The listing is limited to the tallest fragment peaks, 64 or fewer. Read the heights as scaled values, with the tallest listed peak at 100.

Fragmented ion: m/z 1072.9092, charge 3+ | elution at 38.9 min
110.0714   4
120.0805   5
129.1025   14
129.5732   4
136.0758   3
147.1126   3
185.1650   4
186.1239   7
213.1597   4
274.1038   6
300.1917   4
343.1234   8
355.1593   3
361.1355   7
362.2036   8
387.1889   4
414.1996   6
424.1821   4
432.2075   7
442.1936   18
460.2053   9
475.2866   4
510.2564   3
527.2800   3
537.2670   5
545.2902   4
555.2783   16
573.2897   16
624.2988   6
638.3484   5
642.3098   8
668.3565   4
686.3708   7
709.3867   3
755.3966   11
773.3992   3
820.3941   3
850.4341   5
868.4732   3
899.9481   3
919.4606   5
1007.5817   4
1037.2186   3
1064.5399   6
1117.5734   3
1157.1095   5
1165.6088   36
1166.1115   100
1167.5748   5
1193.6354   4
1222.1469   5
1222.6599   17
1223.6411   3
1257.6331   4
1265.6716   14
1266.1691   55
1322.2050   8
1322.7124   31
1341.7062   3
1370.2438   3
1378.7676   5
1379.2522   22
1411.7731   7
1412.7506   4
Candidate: TGDSVLISIPEQSIAGHVAFGEGKLAYITGGK as its M+1 isotope
Posterior probability: 0.85
Mods: none
Molecular formula: C144H231N37O46
Monoisotopic mass: 3214.6874 Da
Share of listed intensity explained: 78%
Observed mass: 3215.706 Da (M+1 peak)
Order not shown by the fragments: T1-D3, P10-V18, A19-F20, G21-E22, G23-L25, T29-G31
Peak identities:
y23(2+) M+1: 1166.1115
y25(2+) M+1: 1266.1691
y23(2+): 1165.6088
y13-H2O: 1322.7124
b5-H2O: 442.1936
b6-H2O: 555.2783
b6: 573.2897
y1-H2O: 129.1025
y25(2+): 1265.6716
b8-H2O: 755.3966
b5: 460.2053
y4: 362.2036
b4-H2O: 343.1234
y26(2+): 1322.2050
a5: 432.2075
y14: 1411.7731
b4: 361.1355
b7: 686.3708
y2-H2O: 186.1239
b3: 274.1038
y23-NH3(2+): 1157.1095
y24(2+): 1222.1469
Imm-F: 120.0805
y27(2+): 1378.7676
y6: 638.3484
y12: 1193.6354
int VL-CO: 185.1650
b7-H2O: 668.3565
y5: 475.2866
a6: 545.2902
int SVL: 300.1917
Imm-H: 110.0714
y10: 1007.5817
int VL: 213.1597
int PEQ: 355.1593
b8: 773.3992
y7: 709.3867
b9-H2O: 868.4732
y27-NH3(2+): 1370.2438
y1: 147.1126
Imm-Y: 136.0758

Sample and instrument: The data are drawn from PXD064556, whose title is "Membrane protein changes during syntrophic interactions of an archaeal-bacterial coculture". The study covers Nitratidesulfovibrio vulgaris str. Hildenborough and Methanococcus maripaludis S2. Recorded for this sample: treatment: monoculture; material: whole cells; medium: CCMA medium, anaerobic, 37 °C; time: stationary phase. Peptides were generated by digestion with trypsin. For these measurements the instrument was Orbitrap Exploris 480 and fragmentation was done by HCD.